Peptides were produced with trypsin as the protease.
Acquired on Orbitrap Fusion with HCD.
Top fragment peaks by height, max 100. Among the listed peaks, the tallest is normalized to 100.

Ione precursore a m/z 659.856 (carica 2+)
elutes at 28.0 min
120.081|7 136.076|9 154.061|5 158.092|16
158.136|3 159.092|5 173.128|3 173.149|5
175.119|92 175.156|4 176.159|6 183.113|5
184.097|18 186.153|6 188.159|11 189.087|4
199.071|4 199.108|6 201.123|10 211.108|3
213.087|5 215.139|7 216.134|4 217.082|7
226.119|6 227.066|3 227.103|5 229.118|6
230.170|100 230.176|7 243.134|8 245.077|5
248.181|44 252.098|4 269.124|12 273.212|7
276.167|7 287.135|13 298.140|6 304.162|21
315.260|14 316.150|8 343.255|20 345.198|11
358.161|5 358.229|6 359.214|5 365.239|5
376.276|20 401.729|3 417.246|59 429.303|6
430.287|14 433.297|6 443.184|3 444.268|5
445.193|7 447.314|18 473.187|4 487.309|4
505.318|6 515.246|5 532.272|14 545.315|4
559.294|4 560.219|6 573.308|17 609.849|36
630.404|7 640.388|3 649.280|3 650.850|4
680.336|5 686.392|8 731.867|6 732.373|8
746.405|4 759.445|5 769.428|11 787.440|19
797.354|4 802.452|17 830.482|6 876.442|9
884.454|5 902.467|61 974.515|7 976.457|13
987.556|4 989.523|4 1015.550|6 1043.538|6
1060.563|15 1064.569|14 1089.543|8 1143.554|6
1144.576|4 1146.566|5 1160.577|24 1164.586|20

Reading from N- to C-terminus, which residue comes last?
R, arginine.

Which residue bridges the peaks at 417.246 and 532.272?
The difference is 115.026, which corresponds to aspartate (D), residue mass 115.027.

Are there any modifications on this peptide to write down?
Yes, specifically a TMT 6/10/11-plex tag on the N-terminus.

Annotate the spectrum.
230.170 [intact tag], 175.119 [y1+], 902.467 [b6+], 417.246 [y3+], 304.162 [y2+], 787.440 [b5+], 158.092 [y1-NH3+], 532.272 [y4+], 430.287 [b2+], 287.135 [y2-NH3+], 769.428 [b5-H2O+], 1015.550 [b7+], 884.454 [b6-H2O+], 759.445 [a5+], 358.161 [internal LDE], 515.246 [y4-NH3+], 473.187 [internal LDED], 650.850 [prec-H2O++], 987.556 [a7+], 640.388 [b4-H2O+]

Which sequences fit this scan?
1. (tmt)-VTLDEDLER (0.95)